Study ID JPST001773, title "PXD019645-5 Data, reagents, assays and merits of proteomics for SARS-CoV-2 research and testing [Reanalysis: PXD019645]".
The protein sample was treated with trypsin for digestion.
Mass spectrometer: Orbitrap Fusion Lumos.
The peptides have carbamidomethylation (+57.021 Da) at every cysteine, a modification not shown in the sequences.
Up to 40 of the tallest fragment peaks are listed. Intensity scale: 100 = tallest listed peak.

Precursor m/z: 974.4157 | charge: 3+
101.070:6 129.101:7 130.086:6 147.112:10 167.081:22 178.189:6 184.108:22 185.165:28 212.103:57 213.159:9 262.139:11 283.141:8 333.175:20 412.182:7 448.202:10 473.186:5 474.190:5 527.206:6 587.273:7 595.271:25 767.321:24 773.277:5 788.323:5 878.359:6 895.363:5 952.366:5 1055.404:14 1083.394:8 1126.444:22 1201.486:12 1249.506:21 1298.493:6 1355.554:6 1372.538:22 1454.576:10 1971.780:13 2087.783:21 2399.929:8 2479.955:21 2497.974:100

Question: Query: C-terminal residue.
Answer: That is lysine (K).

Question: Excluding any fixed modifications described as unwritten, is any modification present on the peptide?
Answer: No, none.

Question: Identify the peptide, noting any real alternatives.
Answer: LVPNPGQEDMDRDGVGDACQGDFDADK (prob. 99%)

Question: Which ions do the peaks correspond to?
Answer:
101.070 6 imm. Q
129.101 7 y(1)-H2O
130.086 6 y(1)-NH3
147.112 10 y(1)
167.081 22 unassigned
178.189 6 unassigned
184.108 22 int PN-CO
185.165 28 a(2)
212.103 57 int PN
213.159 9 b(2)
262.139 11 y(2)
283.141 8 int PGQ
333.175 20 y(3)
412.182 7 int PGQE
448.202 10 y(4)
473.186 5 unassigned
474.190 5 unassigned
527.206 6 int PGQED
587.273 7 unassigned
595.271 25 y(5)
767.321 24 y(7)
773.277 5 unassigned
788.323 5 unassigned
878.359 6 y(8)-NH3
895.363 5 y(8)
952.366 5 unassigned
1055.404 14 y(9)
1083.394 8 unassigned
1126.444 22 y(10)
1201.486 12 unassigned
1249.506 21 y(23)²⁺
1298.493 6 y(12)
1355.554 6 unassigned
1372.538 22 unassigned
1454.576 10 y(14)
1971.780 13 y(18)
2087.783 21 unassigned
2399.929 8 unassigned
2479.955 21 y(23)-H2O
2497.974 100 y(23)

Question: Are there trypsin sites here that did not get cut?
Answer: Count: 1. Location: after R12.

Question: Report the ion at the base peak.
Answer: The ion observed at m/z 2497.974 is y(23). It represents the last 23 residues (PGQEDMDRDGVGDACQGDFDADK), charge 1+.